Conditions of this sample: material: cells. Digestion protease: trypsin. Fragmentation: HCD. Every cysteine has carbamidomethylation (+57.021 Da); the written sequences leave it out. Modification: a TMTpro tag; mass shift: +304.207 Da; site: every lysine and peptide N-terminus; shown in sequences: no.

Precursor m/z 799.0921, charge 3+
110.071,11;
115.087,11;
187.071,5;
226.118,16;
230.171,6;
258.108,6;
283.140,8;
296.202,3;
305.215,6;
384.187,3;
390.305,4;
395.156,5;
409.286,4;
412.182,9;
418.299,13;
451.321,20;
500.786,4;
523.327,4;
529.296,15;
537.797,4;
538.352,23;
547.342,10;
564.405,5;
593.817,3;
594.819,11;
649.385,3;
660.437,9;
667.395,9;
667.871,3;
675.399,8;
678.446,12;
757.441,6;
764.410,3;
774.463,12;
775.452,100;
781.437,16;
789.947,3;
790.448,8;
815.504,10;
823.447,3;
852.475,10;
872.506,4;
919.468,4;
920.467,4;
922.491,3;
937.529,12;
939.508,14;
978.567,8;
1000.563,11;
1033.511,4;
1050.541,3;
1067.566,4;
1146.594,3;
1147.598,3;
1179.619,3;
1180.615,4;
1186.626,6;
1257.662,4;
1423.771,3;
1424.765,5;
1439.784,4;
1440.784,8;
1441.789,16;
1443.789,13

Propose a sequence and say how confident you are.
{"IELDPQGEAAQSANESK": 0.99}

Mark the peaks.
187.071: int GE, 226.118: int PQ, 258.108: int GEA, 283.140: int PQG, 305.215: cleaved tag, 390.305: a1, 412.182: int PQGE, 418.299: b1, 451.321: y1, 538.352: y2, 547.342: b2, 649.385: y3-18, 667.395: y3, 757.441: b4-18, 764.410: y4-17, 775.452: b4, 781.437: y4, 852.475: y5, 872.506: b5, 939.508: y6, 1000.563: b6, 1050.541: y7-17, 1067.566: y7, 1186.626: b8, 1257.662: b9

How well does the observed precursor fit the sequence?
The theoretical m/z is 799.0914, which gives an error of +0.9 ppm.

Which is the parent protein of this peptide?
Ligand-dependent corepressor (LCOR, Q96JN0), residues 415 to 431.